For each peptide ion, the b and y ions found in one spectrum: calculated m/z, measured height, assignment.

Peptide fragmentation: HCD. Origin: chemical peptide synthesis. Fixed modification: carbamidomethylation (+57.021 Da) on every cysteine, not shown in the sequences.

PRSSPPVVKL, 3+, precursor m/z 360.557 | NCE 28
```
132.102 [20] (y1),
171.100 [10] (b3++),
214.616 [120] (b4++),
254.161 [40] (b2),
260.197 [350] (y2),
263.143 [320] (b5++),
278.197 [40] (y5++),
311.669 [100] (b6++),
326.723 [70] (y6++),
341.193 [30] (b3),
359.265 [180] (y3),
428.225 [999] (b4),
458.334 [100] (y4),
525.278 [30] (b5),
555.386 [270] (y5),
652.439 [10] (y6),
721.399 [20] (b7)
```